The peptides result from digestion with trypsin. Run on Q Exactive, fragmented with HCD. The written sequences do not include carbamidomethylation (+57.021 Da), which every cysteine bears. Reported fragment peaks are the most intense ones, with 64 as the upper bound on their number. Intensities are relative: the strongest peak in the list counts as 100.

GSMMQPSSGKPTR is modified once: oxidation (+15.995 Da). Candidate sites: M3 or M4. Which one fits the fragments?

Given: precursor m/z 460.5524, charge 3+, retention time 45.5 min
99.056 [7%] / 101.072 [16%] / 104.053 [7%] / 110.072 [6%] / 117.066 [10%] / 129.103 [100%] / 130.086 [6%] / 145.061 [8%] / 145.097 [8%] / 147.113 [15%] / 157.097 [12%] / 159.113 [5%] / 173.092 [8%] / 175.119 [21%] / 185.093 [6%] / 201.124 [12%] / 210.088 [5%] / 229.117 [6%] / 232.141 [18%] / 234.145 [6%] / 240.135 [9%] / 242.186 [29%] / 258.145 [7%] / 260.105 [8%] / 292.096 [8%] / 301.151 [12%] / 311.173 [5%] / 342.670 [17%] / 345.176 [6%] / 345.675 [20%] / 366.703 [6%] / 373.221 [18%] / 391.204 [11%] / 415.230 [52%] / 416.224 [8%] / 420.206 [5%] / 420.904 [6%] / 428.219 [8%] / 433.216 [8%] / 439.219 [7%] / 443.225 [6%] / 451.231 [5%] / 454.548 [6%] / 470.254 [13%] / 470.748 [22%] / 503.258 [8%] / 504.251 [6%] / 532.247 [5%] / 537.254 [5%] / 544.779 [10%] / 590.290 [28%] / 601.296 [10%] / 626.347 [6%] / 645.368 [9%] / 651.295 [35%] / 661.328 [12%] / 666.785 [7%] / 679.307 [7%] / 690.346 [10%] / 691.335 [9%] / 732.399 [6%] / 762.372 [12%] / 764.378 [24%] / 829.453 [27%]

The evidence from b3 at 292.096 and y10^2+ at 544.779 fits M3 and not M4. It sits on M3: GSM[+15.9949]MQPSSGKPTR.

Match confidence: 95%
Ions assigned: 415.230 [y8^2+] | 829.453 [y8] | 470.748 [y9-NH3^2+] | 175.119 [y1] | 373.221 [y3] | 101.072 [imm. Q] | 470.254 [y9-H2O^2+] | 544.779 [y10^2+] | 117.066 [a2] | 645.368 [y6] | 145.061 [b2] | 292.096 [b3] | 439.219 [p-CH4SO^3+] | 104.053 [imm. M] | 732.399 [y7] | 366.703 [y7^2+] | 454.548 [p-H2O^3+]